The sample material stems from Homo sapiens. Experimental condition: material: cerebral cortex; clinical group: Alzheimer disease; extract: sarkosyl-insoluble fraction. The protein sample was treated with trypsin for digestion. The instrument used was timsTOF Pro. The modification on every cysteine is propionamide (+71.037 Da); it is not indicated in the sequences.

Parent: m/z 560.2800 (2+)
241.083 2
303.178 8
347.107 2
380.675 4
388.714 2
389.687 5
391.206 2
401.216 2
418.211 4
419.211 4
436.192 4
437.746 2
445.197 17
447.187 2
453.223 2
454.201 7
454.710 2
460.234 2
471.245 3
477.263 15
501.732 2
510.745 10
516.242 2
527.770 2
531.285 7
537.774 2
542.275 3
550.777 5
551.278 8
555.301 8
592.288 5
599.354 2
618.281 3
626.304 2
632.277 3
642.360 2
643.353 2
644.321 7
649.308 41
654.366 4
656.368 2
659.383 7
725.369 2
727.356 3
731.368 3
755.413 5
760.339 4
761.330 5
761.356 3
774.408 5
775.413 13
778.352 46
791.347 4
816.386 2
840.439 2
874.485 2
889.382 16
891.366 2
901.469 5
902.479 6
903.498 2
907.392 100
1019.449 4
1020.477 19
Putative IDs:
* VIEEGDCKR: near certain, 99%
Modified residues: only the fixed ones
Monoisotopic mass: 1118.5390 Da
Error: +5.7 ppm
Bond coverage: 6 of 8
Species: Homo sapiens
Termini: one end was not made by the enzyme
Residues the ladder does not order: C7-R9
Peaks accounted for:
y_3 477.26
y_4 592.29
y_5 649.31
y_6 778.35
y_7 907.39
y_7++ 454.20
y_8 1020.48
y_8++ 510.75
b_4 471.25
y_3-NH3 460.23
y_5-NH3 632.28
y_6-H2O 760.34
y_6-NH3 761.33
y_6-H2O++ 380.68
y_7-H2O 889.38
y_7-H2O++ 445.20
y_8-H2O++ 501.73